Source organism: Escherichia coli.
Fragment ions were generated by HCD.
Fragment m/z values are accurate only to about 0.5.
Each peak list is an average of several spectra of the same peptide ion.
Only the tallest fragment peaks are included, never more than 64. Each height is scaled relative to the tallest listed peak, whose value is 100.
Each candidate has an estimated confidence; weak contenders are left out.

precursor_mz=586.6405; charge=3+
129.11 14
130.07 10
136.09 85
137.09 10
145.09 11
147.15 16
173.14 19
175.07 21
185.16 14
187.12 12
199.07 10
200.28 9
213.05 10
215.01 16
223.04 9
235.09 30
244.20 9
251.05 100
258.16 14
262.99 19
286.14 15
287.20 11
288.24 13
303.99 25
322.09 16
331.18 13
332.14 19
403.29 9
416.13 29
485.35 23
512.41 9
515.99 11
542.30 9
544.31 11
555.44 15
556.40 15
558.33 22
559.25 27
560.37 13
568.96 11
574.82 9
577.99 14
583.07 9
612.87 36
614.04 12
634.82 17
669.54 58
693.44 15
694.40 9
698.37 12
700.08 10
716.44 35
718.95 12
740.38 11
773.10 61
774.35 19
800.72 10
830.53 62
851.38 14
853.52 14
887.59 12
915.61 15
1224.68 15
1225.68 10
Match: ASYVLN(deam)SSELHAPLQK
Certainty: 99%
Modifications: deamidation on N6; Elemental formula: C78H124N20O26; Protein match: D-alanyl-D-alanine carboxypeptidase DacA (dacA, P0AEB2); Location: 339-354; Protein's organism: Escherichia coli
Matched peaks:
y1: 147.15
y4: 485.35
y5: 556.40
y6: 693.44
y10^2: 555.44
y11: 1224.68
y11^2: 612.87
y12^2: 669.54
y13^2: 718.95
y14^2: 800.72
b3: 322.09
y1-18: 129.11
y2-17: 258.16
imm Y: 136.09
y6 13C: 694.40
y11 13C: 1225.68